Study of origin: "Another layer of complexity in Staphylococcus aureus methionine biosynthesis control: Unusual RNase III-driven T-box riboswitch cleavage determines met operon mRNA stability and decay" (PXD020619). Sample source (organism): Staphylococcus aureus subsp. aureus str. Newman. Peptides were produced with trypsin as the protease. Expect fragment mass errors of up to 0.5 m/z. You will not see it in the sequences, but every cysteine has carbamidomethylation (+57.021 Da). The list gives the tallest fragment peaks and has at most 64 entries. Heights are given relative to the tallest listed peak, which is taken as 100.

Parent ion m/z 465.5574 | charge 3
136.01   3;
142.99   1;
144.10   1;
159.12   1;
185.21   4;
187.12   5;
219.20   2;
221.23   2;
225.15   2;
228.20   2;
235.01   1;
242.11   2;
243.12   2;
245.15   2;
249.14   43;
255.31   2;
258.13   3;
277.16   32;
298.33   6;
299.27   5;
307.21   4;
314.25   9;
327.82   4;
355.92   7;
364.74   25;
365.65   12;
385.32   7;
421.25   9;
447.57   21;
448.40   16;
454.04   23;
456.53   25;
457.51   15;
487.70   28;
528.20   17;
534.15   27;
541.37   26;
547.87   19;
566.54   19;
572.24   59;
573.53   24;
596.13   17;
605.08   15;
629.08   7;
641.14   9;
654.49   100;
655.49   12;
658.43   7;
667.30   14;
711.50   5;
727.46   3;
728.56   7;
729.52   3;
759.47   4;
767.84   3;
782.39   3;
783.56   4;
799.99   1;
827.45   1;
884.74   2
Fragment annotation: y1 +R[+10.0083] = 185.21, y2 +L = 298.33, y3 +S = 385.32, y5^2 +NN = 307.21, y6^2 +D = 364.74, y7 +V = 827.45, y8^2 +F = 487.70, y10^2 +AY = 605.08, b2 +GE = 187.12, b3 +A = 258.13, b4 +Y = 421.25, b6 +FV = 667.30, b7 +D = 782.39, imm Y = 136.01
Proposed peptide: GEAYFVDNNSLR[+10.0083]
ID confidence: 99%
PTMs: a heavy SILAC label on R12 | Elemental formula: C54[13C]6H89N13[15N]4O21 | Monoisotopic mass: 1393.6502 Da | Error: +0.1 ppm | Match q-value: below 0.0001